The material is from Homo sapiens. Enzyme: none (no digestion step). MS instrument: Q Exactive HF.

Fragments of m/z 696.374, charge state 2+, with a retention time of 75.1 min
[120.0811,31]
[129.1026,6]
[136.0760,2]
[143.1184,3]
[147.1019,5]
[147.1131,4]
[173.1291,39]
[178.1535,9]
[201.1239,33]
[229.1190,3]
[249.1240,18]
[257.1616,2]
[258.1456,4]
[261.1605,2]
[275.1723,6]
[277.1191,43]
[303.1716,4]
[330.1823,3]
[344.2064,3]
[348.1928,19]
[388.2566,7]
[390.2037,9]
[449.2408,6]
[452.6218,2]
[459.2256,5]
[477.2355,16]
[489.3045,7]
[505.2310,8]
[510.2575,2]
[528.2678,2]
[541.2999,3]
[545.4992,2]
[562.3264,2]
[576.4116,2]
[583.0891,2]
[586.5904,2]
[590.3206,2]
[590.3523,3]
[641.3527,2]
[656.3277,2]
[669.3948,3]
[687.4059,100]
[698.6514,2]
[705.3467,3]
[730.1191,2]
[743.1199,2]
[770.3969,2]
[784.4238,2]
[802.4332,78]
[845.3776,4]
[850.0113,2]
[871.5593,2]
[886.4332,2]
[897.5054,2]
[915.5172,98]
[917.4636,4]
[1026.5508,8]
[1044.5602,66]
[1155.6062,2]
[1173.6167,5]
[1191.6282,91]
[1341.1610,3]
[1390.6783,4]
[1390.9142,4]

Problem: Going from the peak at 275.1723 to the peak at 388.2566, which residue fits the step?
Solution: With a residue mass of 113.0841, leucine or isoleucine (L/I) matches the gap of 113.0843.

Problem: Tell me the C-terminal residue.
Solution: Lysine, K.

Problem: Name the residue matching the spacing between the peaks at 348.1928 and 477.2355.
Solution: The distance between the peaks is 129.0427, which fits the residue mass of glutamate (E), 129.0426.

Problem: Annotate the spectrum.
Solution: 120.0811 = immonium F, 129.1026 = y1-H2O+, 147.1131 = y1+, 173.1291 = a2+, 201.1239 = b2+, 229.1190 = LD internal, 249.1240 = FE-CO internal, 257.1616 = y2-H2O+, 258.1456 = y2-NH3+, 261.1605 = LF internal, 275.1723 = y2+, 277.1191 = FE internal, 330.1823 = b3-H2O+, 344.2064 = y6++, 348.1928 = b3+, 388.2566 = y3+, 390.2037 = LFE internal, 449.2408 = a4+, 459.2256 = b4-H2O+, 477.2355 = b4+, 489.3045 = y4+, 505.2310 = FELD internal, 541.2999 = PTTLQ internal, 562.3264 = a5+, 590.3206 = b5+, 590.3523 = y5+, 669.3948 = y6-H2O+, 687.4059 = y6+, 705.3467 = b6+, 784.4238 = y7-H2O+, 802.4332 = y7+, 897.5054 = y8-H2O+, 915.5172 = y8+, 1026.5508 = y9-H2O+, 1044.5602 = y9+, 1173.6167 = y10-H2O+, 1191.6282 = y10+

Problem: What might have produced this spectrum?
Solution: SLFELDPTTLQK (99%)